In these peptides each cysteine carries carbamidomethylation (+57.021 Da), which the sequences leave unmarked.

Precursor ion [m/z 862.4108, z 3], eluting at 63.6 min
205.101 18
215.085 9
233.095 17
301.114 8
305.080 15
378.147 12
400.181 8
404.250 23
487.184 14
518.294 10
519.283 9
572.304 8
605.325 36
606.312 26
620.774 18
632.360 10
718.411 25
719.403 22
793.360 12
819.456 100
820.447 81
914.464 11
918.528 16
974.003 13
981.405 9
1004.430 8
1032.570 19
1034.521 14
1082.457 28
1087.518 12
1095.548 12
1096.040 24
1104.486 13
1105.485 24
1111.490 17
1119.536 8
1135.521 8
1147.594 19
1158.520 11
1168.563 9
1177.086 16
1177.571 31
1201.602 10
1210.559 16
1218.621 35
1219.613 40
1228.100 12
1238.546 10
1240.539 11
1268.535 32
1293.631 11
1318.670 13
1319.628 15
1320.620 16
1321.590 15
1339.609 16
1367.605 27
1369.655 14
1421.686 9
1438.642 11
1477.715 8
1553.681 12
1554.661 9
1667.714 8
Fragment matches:
404.250 → y4+
518.294 → y5+
605.325 → y6+
718.411 → y7+
819.456 → y8+
918.528 → y9+
1032.570 → y10+
1147.594 → y11+
1218.621 → y12+
974.003 → y18++
1095.548 → y20++
1177.086 → y21++
233.095 → b2+
981.405 → b8+
1082.457 → b9+
1268.535 → b10+
1367.605 → b11+
1438.642 → b12+
1553.681 → b13+
1667.714 → b14+
1201.602 → y12-NH3+
1168.563 → y21-NH3++
215.085 → b2-H2O+
378.147 → b3-H2O+
1111.490 → b20-NH3++
205.101 → a2+
1240.539 → a10+
1339.609 → a11+
301.114 → int. ADN
400.181 → int. VADN
Top candidate: MTYNEADRTWVADNVTLSNGSIK (very high, 99%)
Modifications: none | Calculated monoisotopic mass: 2584.2228 Da | Measured neutral mass: 2584.211 Da

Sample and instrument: Sample source (organism): Segatella baroniae B14. Conditions of this sample: strain: B14; material: cells; medium: M2-B. The protease here was trypsin. The fragmentation method was HCD, and the measurements were made on Q Exactive HF.